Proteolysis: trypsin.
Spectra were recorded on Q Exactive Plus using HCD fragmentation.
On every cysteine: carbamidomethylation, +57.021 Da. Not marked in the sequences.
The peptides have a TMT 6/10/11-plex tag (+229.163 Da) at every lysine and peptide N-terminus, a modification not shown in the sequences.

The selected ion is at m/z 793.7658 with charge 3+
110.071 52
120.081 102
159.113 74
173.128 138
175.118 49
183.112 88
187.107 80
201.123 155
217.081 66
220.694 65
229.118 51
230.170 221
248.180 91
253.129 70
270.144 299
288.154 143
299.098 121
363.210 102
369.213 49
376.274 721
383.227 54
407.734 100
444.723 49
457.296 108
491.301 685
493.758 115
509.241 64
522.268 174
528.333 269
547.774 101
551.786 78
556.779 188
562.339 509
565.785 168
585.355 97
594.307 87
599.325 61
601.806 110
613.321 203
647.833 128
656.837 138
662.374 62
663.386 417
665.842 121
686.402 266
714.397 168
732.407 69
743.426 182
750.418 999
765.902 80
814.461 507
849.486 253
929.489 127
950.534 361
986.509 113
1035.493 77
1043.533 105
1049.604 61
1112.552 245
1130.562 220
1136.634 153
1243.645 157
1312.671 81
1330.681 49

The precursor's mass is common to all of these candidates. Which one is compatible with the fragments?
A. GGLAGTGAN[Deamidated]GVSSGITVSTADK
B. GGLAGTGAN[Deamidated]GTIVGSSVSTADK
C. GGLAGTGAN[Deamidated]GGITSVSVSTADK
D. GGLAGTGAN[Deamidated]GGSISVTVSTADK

Choice D (GGLAGTGAN[Deamidated]GGSISVTVSTADK). Ion types: b and y; matched: 15 for A, 14 for B, 15 for C and 21 for D.

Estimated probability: 99%
Matched peaks: 376.27 (y1) | 491.30 (y2) | 562.34 (y3) | 663.39 (y4) | 750.42 (y5) | 849.49 (y6) | 950.53 (y7) | 1049.60 (y8) | 1136.63 (y9) | 457.30 (b3) | 528.33 (b4) | 585.36 (b5) | 686.40 (b6) | 743.43 (b7) | 814.46 (b8) | 929.49 (b9) | 986.51 (b10) | 1043.53 (b11) | 1130.56 (b12) | 1243.65 (b13) | 1330.68 (b14) | 732.41 (y5-18) | 1112.55 (b12-18) | 1312.67 (b14-18) | 159.11 (internal-SV-28) | 173.13 (internal-SI-28) | 183.11 (internal-SI-18) | 187.11 (internal-SV) | 201.12 (internal-SI) | 270.14 (internal-SIS-18) | 288.15 (internal-SIS) | 230.17 (tag ion)